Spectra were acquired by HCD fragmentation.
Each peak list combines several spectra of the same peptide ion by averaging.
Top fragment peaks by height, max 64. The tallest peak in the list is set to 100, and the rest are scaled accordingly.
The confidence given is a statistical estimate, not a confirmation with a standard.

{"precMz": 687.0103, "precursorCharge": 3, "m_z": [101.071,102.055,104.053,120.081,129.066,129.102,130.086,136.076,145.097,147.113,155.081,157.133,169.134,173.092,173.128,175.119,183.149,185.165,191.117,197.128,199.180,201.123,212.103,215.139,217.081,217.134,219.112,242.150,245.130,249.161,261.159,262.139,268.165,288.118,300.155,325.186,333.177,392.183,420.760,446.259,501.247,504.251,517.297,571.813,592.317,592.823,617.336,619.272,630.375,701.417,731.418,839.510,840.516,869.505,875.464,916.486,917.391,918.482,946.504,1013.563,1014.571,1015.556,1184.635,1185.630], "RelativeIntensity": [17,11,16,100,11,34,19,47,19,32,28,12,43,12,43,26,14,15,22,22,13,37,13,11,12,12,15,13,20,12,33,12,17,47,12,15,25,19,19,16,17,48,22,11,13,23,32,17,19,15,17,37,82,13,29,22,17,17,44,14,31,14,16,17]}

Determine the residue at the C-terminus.
Lysine, K.

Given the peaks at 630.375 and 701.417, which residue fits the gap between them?
Subtraction gives 71.042, which matches the residue mass of alanine (A) (71.037).

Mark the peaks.
147.113 [y1], 262.139 [y2], 333.177 [y3], 446.259 [y4], 517.297 [y5], 630.375 [y6], 701.417 [y7], 875.464 [y8], 946.504 [y9], 571.813 [y11²⁺], 219.112 [b2], 619.272 [b6], 917.391 [b9], 129.102 [y1-H2O], 130.086 [y1-NH3], 191.117 [a2], 268.165 [internal PVA], 300.155 [internal IAD], 120.081 [F immonium]

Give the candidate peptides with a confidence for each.
FAGDDLPSNPVAC[Propionamide]ALAIADK
Posterior probability: 99%

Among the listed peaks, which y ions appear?
y1, y2, y3, y4, y5, y6, y7, y8, y9 and y11.